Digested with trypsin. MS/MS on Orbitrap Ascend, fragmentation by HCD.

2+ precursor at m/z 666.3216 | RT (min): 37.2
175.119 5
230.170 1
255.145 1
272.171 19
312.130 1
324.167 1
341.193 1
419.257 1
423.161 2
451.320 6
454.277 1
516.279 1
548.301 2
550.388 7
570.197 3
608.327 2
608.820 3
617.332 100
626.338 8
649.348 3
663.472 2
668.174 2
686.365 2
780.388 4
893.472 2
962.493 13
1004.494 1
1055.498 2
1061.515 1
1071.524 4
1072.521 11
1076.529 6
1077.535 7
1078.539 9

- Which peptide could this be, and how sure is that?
  (tmtpro)-NETMLS(ph)PR (confidence 99%)

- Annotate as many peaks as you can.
  175.119 -> y1 | 255.145 -> y2-17 | 272.171 -> y2 | 341.193 -> y3-98 | 419.257 -> b1 | 454.277 -> y4-98 | 548.301 -> b2 | 617.332 -> parent-98^2+ | 649.348 -> b3 | 686.365 -> y6-98 | 780.388 -> b4 | 893.472 -> b5 | 962.493 -> b6-98

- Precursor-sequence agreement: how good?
  The deviation from the calculated m/z of 666.3211 is +0.7 ppm.

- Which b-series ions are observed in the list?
  b1, b2, b3, b4 and b5.

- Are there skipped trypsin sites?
  None present.

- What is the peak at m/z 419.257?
  m/z 419.257: b1, the first residue (N), charge 1+.